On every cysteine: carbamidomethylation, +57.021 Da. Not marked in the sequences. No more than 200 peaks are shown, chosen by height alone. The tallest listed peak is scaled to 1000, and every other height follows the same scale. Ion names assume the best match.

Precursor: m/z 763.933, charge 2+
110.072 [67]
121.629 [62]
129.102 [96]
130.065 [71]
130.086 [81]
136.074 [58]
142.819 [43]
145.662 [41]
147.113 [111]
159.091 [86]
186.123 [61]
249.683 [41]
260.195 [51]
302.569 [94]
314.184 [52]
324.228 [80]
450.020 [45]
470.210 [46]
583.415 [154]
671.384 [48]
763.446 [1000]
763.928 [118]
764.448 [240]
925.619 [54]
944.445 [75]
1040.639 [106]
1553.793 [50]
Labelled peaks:
y1+: 147.113
y2+: 260.195
y5+: 583.415
y9+: 925.619
y10+: 1040.639
b9+: 944.445
y1-H2O+: 129.102
y1-NH3+: 130.086
b4-NH3+: 470.210
precursor++: 763.928
GK internal: 186.123
IPI internal: 324.228
immonium W: 159.091
Candidate sequences:
#1 WDGKDATGIPILIK (probable, 90%)
PTMs: none
Molecular formula: C71H115N17O20
Calculated mass: 1525.8504 Da
Intensity explained: 37%
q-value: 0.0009
Protein: Aconitate hydratase, mitochondrial (ASPBRDRAFT_40905, A0A1L9UNG2)
Residues whose order the peaks leave open: W1-K4, A6-I9, P10-L12

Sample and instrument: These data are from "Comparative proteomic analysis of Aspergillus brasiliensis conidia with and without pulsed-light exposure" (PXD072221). The specimen is from Aspergillus brasiliensis CBS 101740. Experimental condition: strain: CBS 101740; material: conidia; treatment: untreated control; dose: 0 J/cm2. Digestion was done with trypsin. Measurements were performed with Q Exactive HF as the instrument.